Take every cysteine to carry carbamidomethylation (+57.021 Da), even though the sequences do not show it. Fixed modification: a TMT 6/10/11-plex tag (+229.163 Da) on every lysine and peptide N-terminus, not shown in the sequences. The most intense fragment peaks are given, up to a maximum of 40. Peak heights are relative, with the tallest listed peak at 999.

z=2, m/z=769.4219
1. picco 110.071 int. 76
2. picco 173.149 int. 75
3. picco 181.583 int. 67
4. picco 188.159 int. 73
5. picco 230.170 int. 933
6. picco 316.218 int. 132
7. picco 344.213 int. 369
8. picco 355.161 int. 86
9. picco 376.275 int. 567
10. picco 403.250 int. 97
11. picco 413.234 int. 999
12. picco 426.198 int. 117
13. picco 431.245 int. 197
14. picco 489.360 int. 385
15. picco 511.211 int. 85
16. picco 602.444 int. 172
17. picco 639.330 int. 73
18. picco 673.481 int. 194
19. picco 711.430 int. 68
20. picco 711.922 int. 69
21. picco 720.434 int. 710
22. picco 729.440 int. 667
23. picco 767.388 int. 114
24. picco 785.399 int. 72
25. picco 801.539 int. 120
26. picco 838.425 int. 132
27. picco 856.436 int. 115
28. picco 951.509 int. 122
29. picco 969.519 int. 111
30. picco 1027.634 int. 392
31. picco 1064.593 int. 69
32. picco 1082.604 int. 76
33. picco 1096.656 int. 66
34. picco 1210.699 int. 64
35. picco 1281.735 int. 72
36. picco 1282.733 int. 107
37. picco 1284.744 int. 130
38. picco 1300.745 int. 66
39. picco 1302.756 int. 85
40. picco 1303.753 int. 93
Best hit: NS(+79.97)PEQAIIK [near certain]
Modified residues: phosphorylation on S2
Chemical formula: C59[13C]8H115N14[15N]2O22P
Mass error: -1.7 ppm
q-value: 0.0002
Observed mass: 1536.829 Da
Peaks accounted for: [(230.170, "tag ion"), (316.218, "a1"), (344.213, "b1"), (355.161, "int. PEQ"), (376.275, "y1"), (413.234, "b2-H3PO4"), (426.198, "int. PEQA"), (489.360, "y2"), (511.211, "b2"), (602.444, "y3"), (639.330, "b4-H3PO4"), (673.481, "y4"), (720.434, "precursor-H3PO4^2"), (767.388, "b5-H3PO4"), (801.539, "y5"), (838.425, "b6-H3PO4"), (951.509, "b7-H3PO4"), (1027.634, "y7"), (1064.593, "b8-H3PO4"), (1096.656, "y8-H3PO4")]

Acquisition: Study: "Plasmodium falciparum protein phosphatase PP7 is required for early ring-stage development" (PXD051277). The origin of the sample is Plasmodium falciparum 3D7. Sample details: strain: 3D7 DiCre PP7-HA:loxP; material: schizonts (saponin-lysed parasite pellet); medium: RPMI 1640 with Albumax II in human erythrocytes; extract: SMOAC phosphopeptide enrichment, basic reversed-phase fractionation; tmt channels: vehicle (DMSO) vs rapamycin-induced PP7 disruption, 5 each; fraction: fraction 4. Digest: trypsin. Instrument: Orbitrap Eclipse; fragmentation: HCD.